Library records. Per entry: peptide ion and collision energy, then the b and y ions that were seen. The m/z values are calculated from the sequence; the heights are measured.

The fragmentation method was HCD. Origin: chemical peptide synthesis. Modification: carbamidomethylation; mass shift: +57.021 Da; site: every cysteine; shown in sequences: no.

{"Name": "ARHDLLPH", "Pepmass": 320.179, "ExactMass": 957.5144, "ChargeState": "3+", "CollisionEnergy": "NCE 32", "productMz": [156.077,183.106,228.146,240.619,253.130,297.161,365.204,480.231,593.315,594.325,706.399], "ab": [1.000,0.190,0.310,0.380,0.590,0.050,0.170,0.690,0.240,0.070,0.040], "ion": ["y1","b3++","b2","b4++","y2","b5++","b3","b4","b5","y5","b6"]}

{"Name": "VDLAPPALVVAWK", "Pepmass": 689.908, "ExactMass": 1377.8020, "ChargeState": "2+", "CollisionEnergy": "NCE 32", "productMz": [147.113,215.103,328.187,333.192,399.224,404.229,442.274,490.800,503.298,602.366,715.450,786.487,883.540,980.593,1051.630,1164.714,1279.741], "ab": [0.040,0.170,0.450,0.030,0.080,0.030,0.140,1.000,0.060,0.040,0.040,0.040,0.210,0.970,0.110,0.020,0.020], "ion": ["y1","b2","b3","y2","b4","y3","y8++","y9++","y4","y5","y6","y7","y8","y9","y10","y11","y12"]}

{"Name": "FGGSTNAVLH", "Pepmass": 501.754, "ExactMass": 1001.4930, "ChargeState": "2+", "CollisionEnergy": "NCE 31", "productMz": [156.077,205.097,262.119,269.161,327.682,349.151,368.229,371.198,439.266,450.198,553.309,654.357,741.389,798.410,847.431,855.432], "ab": [0.650,0.710,0.250,0.500,0.050,0.070,0.190,0.030,0.150,0.030,0.280,0.330,0.190,0.620,0.040,1.000], "ion": ["y1","b2","b3","y2","y6++","b4","y3","y7++","y4","b5","y5","y6","y7","y8","b9","y9"]}

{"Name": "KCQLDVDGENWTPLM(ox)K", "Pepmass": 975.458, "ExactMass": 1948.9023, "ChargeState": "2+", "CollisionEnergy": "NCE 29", "productMz": [147.113,289.133,294.148,504.285,605.333,645.302,744.371,859.398,1091.519,1159.505,1206.546,1305.614,1345.584,1420.641,1446.632], "ab": [0.071,0.143,0.357,1.000,0.214,0.214,0.071,0.214,0.143,0.143,0.214,0.143,0.143,0.143,0.500], "ion": ["y1","b2","y2","y4","y5","b5","b6","b7","y9","b10","y10","y11","b11","y12","b12"]}

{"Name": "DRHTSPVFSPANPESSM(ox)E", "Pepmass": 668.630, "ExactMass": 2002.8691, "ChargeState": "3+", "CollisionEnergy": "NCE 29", "productMz": [148.060,272.135,295.096,299.141,347.667,382.128,397.201,409.194,469.160,470.735,510.242,514.251,562.778,597.274,598.296,655.318,695.255,703.844,768.365,793.395,809.298,811.882,855.398,940.464,977.388,1027.496,1064.420,1195.585,1309.628], "ab": [0.610,0.060,0.750,0.130,0.270,0.310,0.890,0.060,0.190,0.500,0.150,0.610,0.120,0.720,0.470,1.000,0.910,0.060,0.210,0.860,0.080,0.070,0.050,0.450,0.240,0.570,0.090,0.080,0.180], "ion": ["y1","b2","y2","b5++","b6++","y3","b7++","b3","y4","b8++","b4","b9++","b10++","b5","b11++","b12++","y6","b13++","b14++","b7","y7","b15++","b16++","b8","y9","b9","y10","b11","b12"]}

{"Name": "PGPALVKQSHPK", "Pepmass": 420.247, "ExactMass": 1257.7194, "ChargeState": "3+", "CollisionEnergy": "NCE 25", "productMz": [147.113,155.081,244.166,252.134,298.661,323.171,362.709,396.242,436.255,468.257,468.785,504.303,508.288,535.324,552.830,581.341,596.315,663.419,724.410,936.562,1007.600], "ab": [0.070,0.240,0.530,0.020,0.010,0.150,0.090,0.020,0.340,0.090,0.060,0.040,0.270,0.160,0.540,1.000,0.250,0.040,0.220,0.010,0.020], "ion": ["y1","b2","y2","b3","y5++","b4","y6++","b8++","b5","y4","y8++","y9++","b10++","b6","y10++","y11++","y5","b7","y6","y8","y9"]}